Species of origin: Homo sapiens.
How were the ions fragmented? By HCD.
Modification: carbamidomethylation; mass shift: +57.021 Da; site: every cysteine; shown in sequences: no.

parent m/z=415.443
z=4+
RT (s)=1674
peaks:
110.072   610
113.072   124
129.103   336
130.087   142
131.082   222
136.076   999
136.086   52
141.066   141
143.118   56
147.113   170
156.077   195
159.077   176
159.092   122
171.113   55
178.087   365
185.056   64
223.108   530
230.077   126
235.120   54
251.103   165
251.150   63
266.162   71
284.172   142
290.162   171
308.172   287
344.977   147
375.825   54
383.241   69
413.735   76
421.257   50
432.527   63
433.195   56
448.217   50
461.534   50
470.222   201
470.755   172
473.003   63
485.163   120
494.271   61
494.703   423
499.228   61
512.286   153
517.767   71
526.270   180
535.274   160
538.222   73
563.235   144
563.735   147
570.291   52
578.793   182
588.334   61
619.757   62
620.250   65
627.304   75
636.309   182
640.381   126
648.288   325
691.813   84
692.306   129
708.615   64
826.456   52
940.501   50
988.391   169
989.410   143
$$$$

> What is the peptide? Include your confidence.
GTDNDSENWKEVHK
Match confidence: 99%

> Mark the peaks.
110.072: H immonium, 129.103: y(1)-H2O, 130.087: y(1)-NH3, 131.082: a(2), 141.066: b(2)-H2O, 147.113: y(1), 159.077: b(2), 159.092: W immonium, 266.162: y(2)-H2O, 284.172: y(2), 383.241: y(3), 413.735: y(6)++, 470.755: y(7)++, 485.163: b(5)-H2O, 494.271: y(4)-H2O, 512.286: y(4), 526.270: y(8)-H2O++, 535.274: y(8)++, 578.793: y(9)++, 627.304: y(10)-H2O++, 636.309: y(10)++, 640.381: y(5), 826.456: y(6), 940.501: y(7)

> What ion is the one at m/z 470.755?
Peak at m/z 470.755, assigned y(7)++: the last 7 residues (NWKEVHK), charge 2+.